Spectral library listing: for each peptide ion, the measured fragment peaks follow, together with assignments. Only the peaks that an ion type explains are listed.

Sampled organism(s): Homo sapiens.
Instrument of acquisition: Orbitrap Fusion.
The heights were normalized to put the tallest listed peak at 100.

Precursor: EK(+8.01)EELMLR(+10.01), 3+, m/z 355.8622
238.17:3.1 (a2);
248.16:43.5 (b2-H2O);
266.15:9.4 (b2);
298.22:100.0 (y2);
377.21:24.5 (b3-H2O);
378.18:5.2 (b3-NH3);
395.21:9.3 (b3);
429.25:86.5 (y3);
507.20:3.9 (b4-NH3);
542.35:8.0 (y4)
Confidence: 98%

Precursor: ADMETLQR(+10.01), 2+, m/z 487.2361
185.12:88.0 (y1);
295.18:38.0 (y2-H2O);
313.19:42.2 (y2);
318.11:9.6 (b3);
408.25:10.5 (y3-H2O);
409.25:6.3 (y3-NH3);
426.28:52.4 (y3);
638.33:58.7 (y5-H2O);
787.39:100.0 (y6)
Confidence: 99%